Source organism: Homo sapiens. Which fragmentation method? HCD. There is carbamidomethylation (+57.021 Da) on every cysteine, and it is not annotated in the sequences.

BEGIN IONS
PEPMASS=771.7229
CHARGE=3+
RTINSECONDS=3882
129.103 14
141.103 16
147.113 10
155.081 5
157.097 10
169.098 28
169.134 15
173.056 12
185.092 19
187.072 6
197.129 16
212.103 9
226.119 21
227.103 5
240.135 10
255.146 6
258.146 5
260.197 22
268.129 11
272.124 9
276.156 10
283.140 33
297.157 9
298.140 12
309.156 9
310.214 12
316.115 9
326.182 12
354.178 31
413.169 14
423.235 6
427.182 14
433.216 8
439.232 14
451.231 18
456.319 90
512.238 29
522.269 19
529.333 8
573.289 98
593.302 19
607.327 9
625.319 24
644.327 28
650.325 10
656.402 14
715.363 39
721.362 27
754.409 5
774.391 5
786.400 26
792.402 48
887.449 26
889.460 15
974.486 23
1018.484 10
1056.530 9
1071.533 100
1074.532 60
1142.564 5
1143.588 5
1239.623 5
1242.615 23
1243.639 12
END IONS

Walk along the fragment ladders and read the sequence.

The neutral mass of the precursor (m/z 771.7229, 3+) is 2312.147 Da.

Beginning at water plus a proton (19.018), read the y ions from the C-terminus:
y1 147.113: +128.095 = K
y2 276.156: +129.043 = E
y(n) 573.289: +297.133 = unidentified residues
y(n) 644.327: +71.038 = A
y(n) 715.363: +71.036 = A
y(n) 786.400: +71.037 = A
y(n) 887.449: +101.049 = T
y(n) 974.486: +87.037 = S
y(n) 1071.533: +97.047 = P
y(n) 1142.564: +71.031 = A
y(n) 1239.623: +97.059 = P
MH+ exceeds the last y ion by 1073.53, corresponding to unidentified residues

b series | from N-terminus | start H+ (1.007):
b(n) 283.140: +282.133 = unidentified residues
b(n) 354.178: +71.038 = A
b(n) 451.231: +97.053 = P
b(n) 522.269: +71.038 = A
b(n) 593.302: +71.033 = A
b(n) 650.325: +57.023 = G
b(n) 721.362: +71.037 = A
b(n) 792.402: +71.040 = A
b(n) 889.460: +97.058 = P
b(n) 1074.532: +185.072 = a gap, perhaps A + N, or G + Q
b(n) 1242.615: +168.083 = a gap, perhaps A + P

That gives [282.133 Da]APAAGAAP[185.072 Da]PAPSTAAA[297.133 Da]EK; these steps do not settle the rest.

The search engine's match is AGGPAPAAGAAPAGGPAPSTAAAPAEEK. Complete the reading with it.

282.133: AGGP, 282.133 by calculation
185.072: AGG, 185.080 by calculation
297.133: PAE, 297.132 by calculation
Whole peptide: calculated 2312.140 Da, measured 2312.147.

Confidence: almost certain
Assignments: 1071.533 (y11+); 573.289 (y5+); 1074.532 (b15+); 792.402 (b11+); 715.363 (y7+); 283.140 (b4+); 354.178 (b5+); 169.098 (int PA); 644.327 (y6+); 721.362 (b10+); 887.449 (y9+); 786.400 (y8+); 1242.615 (b17+); 974.486 (y10+); 226.119 (int GPA); 522.269 (b7+); 185.092 (int PS); 593.302 (b8+); 451.231 (b6+); 141.103 (int PA-CO); 889.460 (b12+); 129.103 (y1-H2O+); 427.182 (int PAEE); 439.232 (int PAAGAA); 326.182 (a5+); 298.140 (int PAE); 157.097 (int PS-CO); 276.156 (y2+); 147.113 (y1+); 650.325 (b9+); 240.135 (int APA); 297.157 (int PAAG); 1056.530 (b15-H2O+); 212.103 (int GGP); 433.216 (b6-H2O+); 423.235 (a6+); 255.146 (a4+); 258.146 (y2-H2O+); 774.391 (b11-H2O+); 155.081 (int GP); 1142.564 (y12+); 1239.623 (y13+)